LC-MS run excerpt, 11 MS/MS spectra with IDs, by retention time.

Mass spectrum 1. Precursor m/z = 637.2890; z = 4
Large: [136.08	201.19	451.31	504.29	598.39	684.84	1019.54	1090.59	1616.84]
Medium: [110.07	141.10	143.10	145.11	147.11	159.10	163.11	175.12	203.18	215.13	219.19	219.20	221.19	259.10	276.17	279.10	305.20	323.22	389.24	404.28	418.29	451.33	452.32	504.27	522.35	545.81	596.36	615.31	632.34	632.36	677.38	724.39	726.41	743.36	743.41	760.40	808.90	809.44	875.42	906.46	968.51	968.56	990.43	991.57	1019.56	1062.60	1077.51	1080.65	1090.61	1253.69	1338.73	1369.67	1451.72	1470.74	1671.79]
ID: [+304.2054]-DRWSGLAYDTSDDQQDITR (very strong, 99%)
Taxon: Arachis hypogaea
Assigned peaks: 136.08 (immonium Y) | 175.12 (y1) | 276.17 (y2) | 389.24 (y3) | 545.81 (b7 2+) | 615.31 (y5-NH3) | 632.34 (y5) | 684.84 (b9 2+) | 743.36 (y6-NH3) | 760.40 (y6) | 875.42 (y7) | 906.46 (b5) | 991.57 (a6) | 1019.56 (b6) | 1062.60 (a7) | 1090.59 (b7) | 1451.72 (b10-H2O) | 1671.79 (b12)

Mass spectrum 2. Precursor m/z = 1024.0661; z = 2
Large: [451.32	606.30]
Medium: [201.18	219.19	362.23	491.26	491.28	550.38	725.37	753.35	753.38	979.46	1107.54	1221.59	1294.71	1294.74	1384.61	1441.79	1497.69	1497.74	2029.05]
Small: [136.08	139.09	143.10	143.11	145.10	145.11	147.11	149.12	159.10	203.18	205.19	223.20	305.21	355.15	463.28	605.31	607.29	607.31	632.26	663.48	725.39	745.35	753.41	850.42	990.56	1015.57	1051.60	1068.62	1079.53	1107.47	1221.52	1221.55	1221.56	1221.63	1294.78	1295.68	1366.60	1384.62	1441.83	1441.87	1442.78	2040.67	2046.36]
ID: [+304.2054]-GEDFPEQNYIVK[+304.2054] (very strong, 99%)
Taxon: Arachis hypogaea
Assigned peaks: 136.08 (immonium Y) | 305.21 (whole tag) | 362.23 (b1) | 451.32 (y1) | 463.28 (a2) | 491.28 (b2) | 550.38 (y2) | 606.30 (b3) | 632.26 (int(PEQNY)) | 663.48 (y3) | 725.37 (a4) | 745.35 (int(PEQNYI)) | 753.38 (b4) | 850.42 (b5) | 979.46 (b6) | 1051.60 (y6-NH3) | 1068.62 (y6) | 1107.54 (b7) | 1221.56 (b8) | 1294.74 (y8) | 1366.60 (b9-H2O) | 1384.62 (b9) | 1441.79 (y9) | 1497.69 (b10)

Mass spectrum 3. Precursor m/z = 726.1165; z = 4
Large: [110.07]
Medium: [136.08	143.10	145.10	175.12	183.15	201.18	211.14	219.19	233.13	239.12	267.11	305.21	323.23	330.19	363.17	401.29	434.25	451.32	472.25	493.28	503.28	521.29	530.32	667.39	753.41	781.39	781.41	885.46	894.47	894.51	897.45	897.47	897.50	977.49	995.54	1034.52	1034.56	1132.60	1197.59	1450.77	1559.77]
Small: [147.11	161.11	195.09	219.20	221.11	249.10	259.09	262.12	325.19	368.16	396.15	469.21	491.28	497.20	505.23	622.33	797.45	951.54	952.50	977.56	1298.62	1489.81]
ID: [+304.2054]-ESPYLTHPIFNTYHTEHELLR (very strong, 99%)
Taxon: Arachis hypogaea
Assigned peaks: 110.07 (immonium H) | 136.08 (immonium Y) | 175.12 (y1) | 183.15 (int(PI-CO)) | 211.14 (int(PI)) | 249.10 (int(EH-H2O)) | 262.12 (int(FN)) | 267.11 (int(EH)) | 325.19 (y5-H2O 2+) | 368.16 (int(HTE)) | 401.29 (y3) | 434.25 (b1) | 472.25 (int(PIFN)) | 493.28 (a2) | 497.20 (int(TEHE)) | 503.28 (b2-H2O) | 521.29 (b2) | 530.32 (y4) | 667.39 (y5) | 753.41 (a4) | 781.41 (b4) | 885.46 (y14 2+) | 894.47 (b5) | 897.47 (y7) | 995.54 (b6) | 1034.52 (y8) | 1132.60 (b7) | 1197.59 (y9) | 1298.62 (b19-H2O 2+) | 1489.81 (b10) | 1559.77 (y12)

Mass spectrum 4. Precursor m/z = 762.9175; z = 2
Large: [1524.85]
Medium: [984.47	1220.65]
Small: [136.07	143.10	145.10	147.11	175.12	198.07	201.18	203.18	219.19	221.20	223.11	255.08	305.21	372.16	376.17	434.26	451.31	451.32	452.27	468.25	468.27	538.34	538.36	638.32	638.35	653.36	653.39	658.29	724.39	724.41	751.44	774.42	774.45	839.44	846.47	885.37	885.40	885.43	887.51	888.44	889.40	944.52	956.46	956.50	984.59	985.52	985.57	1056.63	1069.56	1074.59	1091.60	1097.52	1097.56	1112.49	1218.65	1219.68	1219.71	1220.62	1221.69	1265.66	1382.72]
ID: [+304.2054]-EFGIPVQFQR (strong, 90%)
Assigned peaks: 175.12 (y1) | 305.21 (whole tag) | 434.26 (b1) | 638.35 (b3) | 751.44 (b4) | 774.42 (y6) | 887.51 (y7) | 944.52 (y8) | 1074.59 (y9-NH3) | 1091.60 (y9) | 1524.85 (precursor)

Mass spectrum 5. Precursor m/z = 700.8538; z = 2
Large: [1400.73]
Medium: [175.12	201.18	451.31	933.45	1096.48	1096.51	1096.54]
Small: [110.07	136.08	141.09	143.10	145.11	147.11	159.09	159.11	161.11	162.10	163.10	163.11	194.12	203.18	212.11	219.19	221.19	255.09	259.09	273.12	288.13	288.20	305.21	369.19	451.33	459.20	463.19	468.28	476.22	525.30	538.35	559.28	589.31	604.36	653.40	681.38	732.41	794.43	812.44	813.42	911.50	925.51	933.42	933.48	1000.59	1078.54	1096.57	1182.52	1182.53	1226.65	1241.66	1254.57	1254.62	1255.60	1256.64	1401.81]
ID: [+304.2054]-YGGVMLWDR (strong, 95%)
Assigned peaks: 136.08 (immonium Y) | 159.09 (immonium W) | 175.12 (y1) | 273.12 (y2-NH3) | 305.21 (whole tag) | 459.20 (y3-NH3) | 468.28 (b1) | 476.22 (y3) | 525.30 (b2) | 589.31 (y4) | 653.40 (a4) | 681.38 (b4) | 794.43 (b5-H2O) | 812.44 (b5) | 925.51 (b6) | 933.45 (y8) | 1400.73 (precursor)

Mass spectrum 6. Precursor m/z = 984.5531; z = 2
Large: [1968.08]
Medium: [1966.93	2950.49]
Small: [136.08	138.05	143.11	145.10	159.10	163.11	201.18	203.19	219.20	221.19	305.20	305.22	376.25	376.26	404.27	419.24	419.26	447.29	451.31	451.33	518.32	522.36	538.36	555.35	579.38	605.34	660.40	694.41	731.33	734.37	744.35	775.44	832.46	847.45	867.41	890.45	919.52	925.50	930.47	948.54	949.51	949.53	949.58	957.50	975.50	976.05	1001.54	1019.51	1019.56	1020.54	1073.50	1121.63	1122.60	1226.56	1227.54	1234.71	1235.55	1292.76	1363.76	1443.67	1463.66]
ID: [+304.2054]-NWELTAPWSGAK[+304.2054] (very strong, 99%)
Assigned peaks: 419.26 (b1) | 451.31 (y1) | 522.36 (y2) | 579.38 (y3) | 605.34 (b2) | 734.37 (b3) | 775.44 (y11 2+) | 847.45 (b4) | 949.53 (y6) | 976.05 (precursor-NH3 2+) | 1001.54 (b6-H2O) | 1019.56 (b6) | 1121.63 (y8) | 1234.71 (y9) | 1363.76 (y10)

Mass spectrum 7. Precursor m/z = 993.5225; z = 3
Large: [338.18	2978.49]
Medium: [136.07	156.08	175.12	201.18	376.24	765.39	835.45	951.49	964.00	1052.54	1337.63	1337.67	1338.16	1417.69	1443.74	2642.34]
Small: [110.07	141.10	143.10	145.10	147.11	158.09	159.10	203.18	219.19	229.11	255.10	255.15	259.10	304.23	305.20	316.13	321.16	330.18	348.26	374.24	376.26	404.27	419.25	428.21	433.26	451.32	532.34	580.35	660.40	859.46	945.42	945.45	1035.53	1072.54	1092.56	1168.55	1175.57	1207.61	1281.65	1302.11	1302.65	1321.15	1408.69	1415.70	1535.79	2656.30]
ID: [+304.2054]-AGSISDRPYGGGIYLDTSVLQADYR (strong, 90%)
Taxon: Arachis hypogaea
Assigned peaks: 136.07 (immonium Y) | 158.09 (y1-NH3) | 175.12 (y1) | 321.16 (y2-NH3) | 338.18 (y2) | 348.26 (a1) | 376.24 (b1) | 433.26 (b2) | 765.39 (y6) | 835.45 (b6) | 951.49 (y8) | 964.00 (b16 2+) | 1035.53 (y9-NH3) | 1052.54 (y9) | 1072.54 (y19 2+) | 1321.15 (b23 2+) | 1535.79 (b13)

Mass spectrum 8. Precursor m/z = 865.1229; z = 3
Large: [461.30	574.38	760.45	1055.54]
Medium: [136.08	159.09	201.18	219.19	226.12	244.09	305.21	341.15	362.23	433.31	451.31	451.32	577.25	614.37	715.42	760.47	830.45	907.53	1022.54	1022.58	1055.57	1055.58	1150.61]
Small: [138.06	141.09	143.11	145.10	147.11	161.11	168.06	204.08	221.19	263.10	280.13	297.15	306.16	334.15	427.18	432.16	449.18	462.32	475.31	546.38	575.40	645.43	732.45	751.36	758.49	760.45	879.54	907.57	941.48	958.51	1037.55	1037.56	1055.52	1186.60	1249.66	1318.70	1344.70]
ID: [+304.2054]-GVIWFDQVSAMPQDTYK[+304.2054] (very strong, 99%)
Taxon: Arachis hypogaea
Assigned peaks: 136.08 (immonium Y) | 159.09 (immonium W) | 263.10 (int(FD)) | 305.21 (whole tag) | 306.16 (int(WF-CO)) | 334.15 (int(WF)) | 362.23 (b1) | 433.31 (a2) | 451.32 (y1) | 461.30 (b2) | 546.38 (a3) | 574.38 (b3) | 614.37 (y2) | 715.42 (y3) | 760.47 (b4) | 830.45 (y4) | 907.53 (b5) | 941.48 (y5-NH3) | 958.51 (y5) | 1022.54 (b6) | 1037.56 (y6-H2O) | 1055.57 (y6) | 1150.61 (b7) | 1186.60 (y7) | 1249.66 (b8) | 1318.70 (b9-H2O) | 1344.70 (y9)

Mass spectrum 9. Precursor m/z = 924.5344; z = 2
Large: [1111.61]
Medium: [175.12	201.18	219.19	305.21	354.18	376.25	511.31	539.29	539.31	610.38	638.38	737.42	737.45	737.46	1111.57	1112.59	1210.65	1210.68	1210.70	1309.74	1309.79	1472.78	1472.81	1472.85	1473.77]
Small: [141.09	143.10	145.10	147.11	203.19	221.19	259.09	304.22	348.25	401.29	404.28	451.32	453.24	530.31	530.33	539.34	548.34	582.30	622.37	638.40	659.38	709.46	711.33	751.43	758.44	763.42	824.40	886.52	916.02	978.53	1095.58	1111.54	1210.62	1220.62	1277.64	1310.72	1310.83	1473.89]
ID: [+304.2054]-AYVVPQQVEELLR (very strong, 99%)
Assigned peaks: 175.12 (y1) | 259.09 (int(EE)) | 348.25 (a1) | 354.18 (int(PQQ)) | 376.25 (b1) | 401.29 (y3) | 453.24 (int(VPQQ)) | 530.33 (y4) | 539.31 (b2) | 610.38 (a3) | 638.38 (b3) | 659.38 (y5) | 709.46 (a4) | 711.33 (int(PQQVEE)) | 737.45 (b4) | 758.44 (y6) | 916.02 (precursor-NH3 2+) | 1111.61 (y9) | 1210.68 (y10) | 1309.74 (y11) | 1472.81 (y12)

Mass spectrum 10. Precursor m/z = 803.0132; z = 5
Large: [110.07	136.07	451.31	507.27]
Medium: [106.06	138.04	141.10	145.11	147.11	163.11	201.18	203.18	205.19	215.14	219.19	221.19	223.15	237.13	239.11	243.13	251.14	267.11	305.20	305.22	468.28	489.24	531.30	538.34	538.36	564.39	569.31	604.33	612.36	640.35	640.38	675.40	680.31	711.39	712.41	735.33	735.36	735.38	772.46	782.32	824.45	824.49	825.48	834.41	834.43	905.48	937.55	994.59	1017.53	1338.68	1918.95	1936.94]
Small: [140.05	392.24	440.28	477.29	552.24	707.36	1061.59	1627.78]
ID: [+304.2054]-YTAALLGYAEEHETTVLELTYNYGVTEHSK[+304.2054] (strong, 90%)
Taxon: Arachis hypogaea
Assigned peaks: 110.07 (immonium H) | 136.07 (immonium Y) | 440.28 (a1) | 468.28 (b1) | 531.30 (y7 2+) | 538.36 (y2) | 604.33 (y8-NH3 2+) | 612.36 (a3) | 640.35 (b3) | 675.40 (y3) | 711.39 (b4) | 824.49 (b5) | 937.55 (b6) | 994.59 (b7) | 1061.59 (y7) | 1338.68 (y9) | 1936.94 (b15-H2O)

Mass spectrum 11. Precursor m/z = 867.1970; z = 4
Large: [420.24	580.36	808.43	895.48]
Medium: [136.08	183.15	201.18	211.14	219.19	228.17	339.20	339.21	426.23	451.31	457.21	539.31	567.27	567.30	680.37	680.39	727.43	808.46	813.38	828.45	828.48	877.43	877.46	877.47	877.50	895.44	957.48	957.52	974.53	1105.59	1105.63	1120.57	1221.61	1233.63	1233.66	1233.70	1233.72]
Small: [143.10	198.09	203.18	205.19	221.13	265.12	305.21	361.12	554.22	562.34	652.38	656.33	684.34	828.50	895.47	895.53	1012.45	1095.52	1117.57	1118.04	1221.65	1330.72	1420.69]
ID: [+304.2054]-DFLQSPLQPLMDNLEAQTYETFEK[+304.2054] (very strong, 99%)
Assigned peaks: 136.08 (immonium Y) | 183.15 (int(PL-CO)) | 211.14 (int(PL)) | 265.12 (int(TY)) | 339.20 (int(PLQ)) | 420.24 (b1) | 426.23 (int(LQSP)) | 451.31 (y1) | 539.31 (a2) | 562.34 (y2-H2O) | 567.30 (b2) | 580.36 (y2) | 680.37 (int(PLQPLM)) | 680.39 (b3) | 684.34 (int(PLMDNL)) | 727.43 (y3) | 808.46 (b4) | 828.48 (y4) | 877.47 (b5-H2O) | 895.48 (b5) | 957.52 (y5) | 974.53 (b6-H2O) | 1105.63 (b7) | 1120.57 (y6) | 1221.61 (y7) | 1233.66 (b8) | 1330.72 (b9)

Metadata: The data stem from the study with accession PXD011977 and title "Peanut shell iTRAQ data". The biological source of the sample is Arachis hypogaea. The sample: run type: fraction series; material: shell; extract: high-pH reversed-phase peptide fraction; itraq channels: mixed treatment conditions. Digestion enzyme: trypsin. Instrument for these spectra: TripleTOF 5600.